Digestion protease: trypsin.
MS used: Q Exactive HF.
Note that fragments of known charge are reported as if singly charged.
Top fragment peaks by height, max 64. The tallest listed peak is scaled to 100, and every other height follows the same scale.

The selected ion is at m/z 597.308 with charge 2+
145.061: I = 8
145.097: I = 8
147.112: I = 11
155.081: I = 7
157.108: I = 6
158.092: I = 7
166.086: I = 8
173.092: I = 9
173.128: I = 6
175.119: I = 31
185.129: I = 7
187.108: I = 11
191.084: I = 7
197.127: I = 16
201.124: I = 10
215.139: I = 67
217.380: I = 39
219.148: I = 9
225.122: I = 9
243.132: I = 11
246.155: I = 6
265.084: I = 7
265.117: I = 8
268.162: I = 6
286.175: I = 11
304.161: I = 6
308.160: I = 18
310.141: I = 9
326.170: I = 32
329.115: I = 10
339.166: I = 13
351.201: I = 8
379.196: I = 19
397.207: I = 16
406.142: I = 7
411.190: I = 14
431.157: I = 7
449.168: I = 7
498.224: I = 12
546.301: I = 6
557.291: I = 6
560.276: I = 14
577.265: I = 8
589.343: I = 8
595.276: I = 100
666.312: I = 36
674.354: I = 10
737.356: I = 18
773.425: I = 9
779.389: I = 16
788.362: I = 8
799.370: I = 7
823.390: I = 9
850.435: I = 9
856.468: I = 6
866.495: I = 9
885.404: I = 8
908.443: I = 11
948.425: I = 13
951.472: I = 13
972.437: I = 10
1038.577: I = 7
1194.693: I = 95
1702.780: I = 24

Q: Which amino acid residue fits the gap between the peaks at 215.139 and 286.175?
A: Peak-to-peak difference 71.036; matches alanine (A), residue mass 71.037.

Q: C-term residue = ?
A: Lysine [K].

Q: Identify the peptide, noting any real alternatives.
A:
#1 TLAESM(ox)GIEVK (0.99)

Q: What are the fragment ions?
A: 215.139 = b2, 197.127 = b2-H2O, 397.207 = b4-H2O, 779.389 = y7, 948.425 = b9, 147.112 = y1, 286.175 = b3, 908.443 = y8, 674.354 = y6-H2O, 268.162 = b3-H2O

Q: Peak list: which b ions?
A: b2, b3 and b9.

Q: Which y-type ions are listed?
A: y1, y7 and y8.